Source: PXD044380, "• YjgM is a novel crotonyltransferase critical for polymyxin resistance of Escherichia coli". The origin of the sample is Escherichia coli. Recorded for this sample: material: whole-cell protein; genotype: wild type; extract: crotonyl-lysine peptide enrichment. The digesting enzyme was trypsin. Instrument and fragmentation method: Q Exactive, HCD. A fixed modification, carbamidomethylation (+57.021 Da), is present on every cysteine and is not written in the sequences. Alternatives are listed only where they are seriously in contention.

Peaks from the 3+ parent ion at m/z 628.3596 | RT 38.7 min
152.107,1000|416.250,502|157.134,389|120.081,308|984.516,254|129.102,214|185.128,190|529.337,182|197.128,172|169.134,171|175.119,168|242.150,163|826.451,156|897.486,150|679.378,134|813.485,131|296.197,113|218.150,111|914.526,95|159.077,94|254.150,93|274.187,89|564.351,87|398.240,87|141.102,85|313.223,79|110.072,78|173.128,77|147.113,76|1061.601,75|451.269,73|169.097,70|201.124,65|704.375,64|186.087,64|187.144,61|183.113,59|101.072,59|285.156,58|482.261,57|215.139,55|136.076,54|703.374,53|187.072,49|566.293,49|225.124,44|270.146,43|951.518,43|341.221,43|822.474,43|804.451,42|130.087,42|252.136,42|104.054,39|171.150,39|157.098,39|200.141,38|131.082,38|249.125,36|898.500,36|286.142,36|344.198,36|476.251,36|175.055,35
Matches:
  ALGVGEVK(cr)FTGQVLPTAK (0.99)
Modifications: crotonylation on K8
Formula: C87H143N21O25
Calculated monoisotopic mass: 1882.0564 Da
Share of listed intensity explained: 44%
Protein: 3-hydroxydecanoyl-[acyl-carrier-protein] dehydratase (fabA, P0A6Q4)
Location: 106-123
Organism: Escherichia coli
Order taken from the database: A1-L2, E6-K8, G11-V13, P15-T16
Ions assigned: y1 (147.113); y2 (218.150); y4 (416.250); y5 (529.337); y8 (813.485); y9 (914.526); y10 (1061.601); b2 (185.128); b3 (242.150); b4 (341.221); b5 (398.240); b8 (822.474); y1-H2O (129.102); y1-NH3 (130.087); y2-H2O (200.141); y2-NH3 (201.124); a2 (157.134); a4 (313.223); PTA-H2O internal (252.136); PTA internal (270.146); GQV internal (285.156); VGE internal (286.142); GEVK(cr) internal (482.261); imm(Q) (101.072); imm(F) (120.081)